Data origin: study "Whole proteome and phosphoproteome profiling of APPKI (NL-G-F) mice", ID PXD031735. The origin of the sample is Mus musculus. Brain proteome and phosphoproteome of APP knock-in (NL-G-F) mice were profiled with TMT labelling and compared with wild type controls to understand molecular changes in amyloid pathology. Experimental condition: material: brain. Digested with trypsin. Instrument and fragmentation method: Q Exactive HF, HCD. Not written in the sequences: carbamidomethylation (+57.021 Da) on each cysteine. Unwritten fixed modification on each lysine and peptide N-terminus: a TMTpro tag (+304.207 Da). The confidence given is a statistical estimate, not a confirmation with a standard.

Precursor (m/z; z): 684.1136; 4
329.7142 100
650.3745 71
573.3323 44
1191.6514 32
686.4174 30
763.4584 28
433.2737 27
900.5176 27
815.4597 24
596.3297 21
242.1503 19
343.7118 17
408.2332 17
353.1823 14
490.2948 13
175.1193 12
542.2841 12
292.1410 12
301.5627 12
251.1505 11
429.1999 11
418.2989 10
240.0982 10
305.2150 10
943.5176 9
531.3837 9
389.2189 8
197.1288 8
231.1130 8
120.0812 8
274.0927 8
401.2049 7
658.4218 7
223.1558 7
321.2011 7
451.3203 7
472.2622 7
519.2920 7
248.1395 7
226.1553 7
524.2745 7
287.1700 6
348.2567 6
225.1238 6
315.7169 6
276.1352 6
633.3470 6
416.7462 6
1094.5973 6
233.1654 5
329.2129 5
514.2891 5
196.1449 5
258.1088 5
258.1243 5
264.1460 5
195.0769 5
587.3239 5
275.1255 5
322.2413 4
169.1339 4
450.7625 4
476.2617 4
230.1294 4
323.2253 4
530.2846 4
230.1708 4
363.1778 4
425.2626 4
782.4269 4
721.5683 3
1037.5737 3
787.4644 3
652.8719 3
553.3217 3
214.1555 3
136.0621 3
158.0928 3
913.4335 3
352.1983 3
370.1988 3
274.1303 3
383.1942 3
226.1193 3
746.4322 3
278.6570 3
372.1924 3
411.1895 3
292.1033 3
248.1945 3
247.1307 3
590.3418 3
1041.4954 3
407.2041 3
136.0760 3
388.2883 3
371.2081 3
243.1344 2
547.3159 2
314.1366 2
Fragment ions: 175.1193 is y1 +R | 425.2626 is y3 +HL | 553.3217 is y4 +Q | 650.3745 is y5 +P | 763.4584 is y6 +L | 900.5176 is y7 +H | 450.7625 is y7²⁺ | 1037.5737 is y8 +H | 519.2920 is y8²⁺ | 1094.5973 is y9 +G | 1191.6514 is y10 +P | 596.3297 is y10²⁺ | 652.8719 is y11²⁺ +I | 433.2737 is b1 +Q | 490.2948 is b2 +G | 913.4335 is b5 +T(ph)LE | 1041.4954 is b6 +Q | 158.0928 is y1-NH3 | 408.2332 is y3-NH3 | 633.3470 is y5-NH3 | 746.4322 is y6-NH3 | 573.3323 is b3-H3PO4 | 686.4174 is b4-H3PO4 | 815.4597 is b5-H3PO4 | 943.5176 is b6-H3PO4 | 214.1555 is int. QL-CO | 223.1558 is int. HL-CO | 225.1238 is int. LE-H2O | 226.1193 is int. PQ | 240.0982 is int. EQ-H2O | 242.1503 is int. QL | 243.1344 is int. LE | 247.1307 is int. HH-CO | 248.1395 is int. QF-CO | 251.1505 is int. HL | 258.1088 is int. EQ | 275.1255 is int. HH | 276.1352 is int. QF | 292.1410 is int. PGH | 363.1778 is int. PQH | 389.2189 is int. LQF | 429.1999 is int. PGHH | 476.2617 is int. HLPQ | 542.2841 is int. PGHHL | 120.0812 is immonium F | 305.2150 is cleaved tag
Candidate sequences:
1) QGT(ph)LEQLQFIPGHHLPQHLR (0.99)
Mods: phosphorylation on T3
Theoretical neutral mass: 2732.4237 Da
Matched intensity: 59%
Bonds covered: 14 of 19
Protein's organism: Mus musculus
Measured neutral mass: 2732.425 Da